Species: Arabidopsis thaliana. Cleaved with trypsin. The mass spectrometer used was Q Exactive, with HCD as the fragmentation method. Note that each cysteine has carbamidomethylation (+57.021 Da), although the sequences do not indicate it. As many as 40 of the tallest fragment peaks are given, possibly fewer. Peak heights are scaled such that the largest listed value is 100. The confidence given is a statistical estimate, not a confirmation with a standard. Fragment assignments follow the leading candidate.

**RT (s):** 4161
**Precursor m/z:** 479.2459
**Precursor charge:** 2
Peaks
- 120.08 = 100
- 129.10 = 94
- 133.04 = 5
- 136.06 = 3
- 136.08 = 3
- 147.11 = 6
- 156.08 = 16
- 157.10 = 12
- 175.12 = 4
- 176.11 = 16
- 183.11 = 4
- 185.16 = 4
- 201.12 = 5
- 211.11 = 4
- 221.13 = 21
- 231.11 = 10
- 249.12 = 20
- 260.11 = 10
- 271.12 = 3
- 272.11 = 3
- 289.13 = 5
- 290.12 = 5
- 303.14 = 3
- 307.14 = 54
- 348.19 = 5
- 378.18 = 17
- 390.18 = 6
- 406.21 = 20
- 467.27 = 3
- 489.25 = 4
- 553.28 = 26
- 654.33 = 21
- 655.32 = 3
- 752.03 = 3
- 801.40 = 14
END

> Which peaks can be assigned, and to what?
120.08 imm F, 129.10 a2, 133.04 imm C(cam), 147.11 y1, 157.10 b2, 221.13 internal FT-CO, 231.11 internal FT-H2O, 249.12 internal FT, 260.11 internal VC, 289.13 y2-H2O, 290.12 y2-NH3, 307.14 y2, 348.19 internal VFT, 406.21 y3, 553.28 y4, 654.33 y5, 801.40 y6

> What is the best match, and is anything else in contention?
GVFTFVCK
Assignment confidence: 0.99

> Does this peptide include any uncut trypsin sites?
There are none.

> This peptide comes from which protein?
Large ribosomal subunit protein P3z (RPP3A, Q9SVZ6), residues 2 to 9.

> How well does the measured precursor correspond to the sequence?
A theoretical m/z of 479.2468 puts the error at -1.8 ppm.

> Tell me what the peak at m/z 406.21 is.
The ion y3 accounts for m/z 406.21: the last 3 residues (VCK), charge 1+.